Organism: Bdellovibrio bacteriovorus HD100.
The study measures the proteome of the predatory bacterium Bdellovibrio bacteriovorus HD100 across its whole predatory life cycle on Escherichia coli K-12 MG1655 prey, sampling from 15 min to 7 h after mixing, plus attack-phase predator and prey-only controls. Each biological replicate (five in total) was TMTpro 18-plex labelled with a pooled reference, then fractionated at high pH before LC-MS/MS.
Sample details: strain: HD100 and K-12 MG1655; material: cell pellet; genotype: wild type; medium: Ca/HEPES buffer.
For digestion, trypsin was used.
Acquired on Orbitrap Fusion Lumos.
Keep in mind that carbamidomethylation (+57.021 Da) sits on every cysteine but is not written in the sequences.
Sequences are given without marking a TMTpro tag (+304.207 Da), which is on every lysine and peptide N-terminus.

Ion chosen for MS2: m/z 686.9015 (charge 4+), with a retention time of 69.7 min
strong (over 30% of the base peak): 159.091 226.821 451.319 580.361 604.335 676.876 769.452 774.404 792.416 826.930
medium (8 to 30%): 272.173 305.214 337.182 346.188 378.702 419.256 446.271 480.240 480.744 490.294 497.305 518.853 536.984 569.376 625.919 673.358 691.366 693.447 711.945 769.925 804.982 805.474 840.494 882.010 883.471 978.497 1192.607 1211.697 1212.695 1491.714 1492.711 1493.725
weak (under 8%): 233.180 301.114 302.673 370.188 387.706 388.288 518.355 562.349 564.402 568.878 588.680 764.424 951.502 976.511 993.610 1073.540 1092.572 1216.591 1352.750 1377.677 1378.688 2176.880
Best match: KVTVTIGDDAATAAEIEK [0.99]
Monoisotopic mass: 2743.5789 Da | Precursor mass error: -0.7 ppm | Bonds covered: 10 of 17 | Neutral mass: 2743.577 Da
Annotated peaks: intact tag (305.21), y1 (451.32), b4 2+ (518.85), y2-H2O (562.35), b5 2+ (569.38), y2 (580.36), b6 2+ (625.92), y3 (693.45), b8 2+ (711.95), b9 2+ (769.45), b10 2+ (804.98), b11 2+ (840.49), b12-H2O 2+ (882.01)